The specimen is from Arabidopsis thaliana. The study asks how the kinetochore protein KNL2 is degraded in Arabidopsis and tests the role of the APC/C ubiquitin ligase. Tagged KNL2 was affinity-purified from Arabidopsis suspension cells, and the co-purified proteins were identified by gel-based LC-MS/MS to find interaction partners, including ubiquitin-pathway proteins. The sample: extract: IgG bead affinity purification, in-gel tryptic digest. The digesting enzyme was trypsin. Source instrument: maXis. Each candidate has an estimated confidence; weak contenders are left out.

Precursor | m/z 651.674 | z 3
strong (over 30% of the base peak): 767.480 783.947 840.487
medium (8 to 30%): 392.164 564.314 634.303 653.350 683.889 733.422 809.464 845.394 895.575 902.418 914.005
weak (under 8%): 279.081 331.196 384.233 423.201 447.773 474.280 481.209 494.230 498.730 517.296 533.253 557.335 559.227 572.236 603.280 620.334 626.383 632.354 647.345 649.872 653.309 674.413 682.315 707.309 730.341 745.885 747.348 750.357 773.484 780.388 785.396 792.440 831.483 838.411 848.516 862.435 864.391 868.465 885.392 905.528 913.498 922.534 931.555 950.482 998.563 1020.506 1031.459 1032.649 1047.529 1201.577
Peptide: QILHFLGIEGPNTSDPSK (0.90)
Modified residues: none | Molecular formula: C87H137N23O28 | Matched intensity: 20% | Bonds covered: 8 of 17 | Protein: Coatomer subunit gamma (At4g34450, Q0WW26) | Location: 459-476 | Taxon: Arabidopsis thaliana | Neutral mass: 1952.000 Da | Order taken from the database: Q1-L6, P11-N12, S14-D15, P16-K18
Explained peaks: y_3 = 331.196, y_5 = 533.253, y_6 = 634.303, y_8 = 845.394, y_8 2+ = 423.201, y_9 = 902.418, y_10 = 1031.459, y_12 = 1201.577, b_7 = 809.464, b_8 = 922.534, y_7-H2O = 730.341, y_9-NH3 = 885.392, b_4-H2O = 474.280, b_7-NH3 = 792.440, b_8-NH3 = 905.528, b_9-H2O 2+ = 517.296, b_14-NH3 2+ = 745.885